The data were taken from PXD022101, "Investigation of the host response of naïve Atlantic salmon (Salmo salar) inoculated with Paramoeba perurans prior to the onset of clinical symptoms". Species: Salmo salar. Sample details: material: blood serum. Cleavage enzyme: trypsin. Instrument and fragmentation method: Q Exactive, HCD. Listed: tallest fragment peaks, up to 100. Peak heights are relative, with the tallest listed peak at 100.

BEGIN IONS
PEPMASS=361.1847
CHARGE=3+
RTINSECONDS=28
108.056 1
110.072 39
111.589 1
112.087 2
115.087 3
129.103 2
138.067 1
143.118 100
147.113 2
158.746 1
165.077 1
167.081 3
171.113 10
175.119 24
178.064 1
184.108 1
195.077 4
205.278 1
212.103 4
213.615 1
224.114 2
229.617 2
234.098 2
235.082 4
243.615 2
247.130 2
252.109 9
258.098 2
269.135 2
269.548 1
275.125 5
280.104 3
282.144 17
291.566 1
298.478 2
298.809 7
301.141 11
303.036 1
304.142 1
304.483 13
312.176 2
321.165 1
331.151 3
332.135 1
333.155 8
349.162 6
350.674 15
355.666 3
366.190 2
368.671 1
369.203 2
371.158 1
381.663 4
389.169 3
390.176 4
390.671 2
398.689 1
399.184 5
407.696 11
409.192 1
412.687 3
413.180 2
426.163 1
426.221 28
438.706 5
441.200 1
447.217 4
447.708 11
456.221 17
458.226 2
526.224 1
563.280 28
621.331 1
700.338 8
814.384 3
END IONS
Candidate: GIPNHHGGHR 99%
PTMs: none
Calculated mass: 1080.5326 Da
Precursor error: -0.3 ppm
Matched intensity: 76%
Cleavages seen: 8 of 9
Protein: Vitronectin (LOC106581031, A0A1S3NSE7)
Protein positions: 411-420
Precursor neutral mass: 1080.532 Da
Peak assignments: [(110.072, "immonium H"), (112.087, "immonium R-NH3"), (143.118, "a2"), (171.113, "b2"), (175.119, "y1"), (184.108, "int(PN-CO)"), (212.103, "int(PN)"), (213.615, "y4²⁺"), (224.114, "int(NH-CO)"), (247.130, "int(HH-CO)"), (252.109, "int(NH)"), (275.125, "int(HH)"), (282.144, "y5²⁺"), (304.483, "y8³⁺"), (312.176, "y2"), (349.162, "int(PNH)"), (350.674, "y6²⁺"), (369.203, "y3"), (389.169, "int(NHH)"), (399.184, "y7-NH3²⁺"), (407.696, "y7²⁺"), (409.192, "y4-NH3"), (426.221, "y4"), (447.708, "y8-NH3²⁺"), (456.221, "y8²⁺"), (563.280, "y5"), (700.338, "y6"), (814.384, "y7")]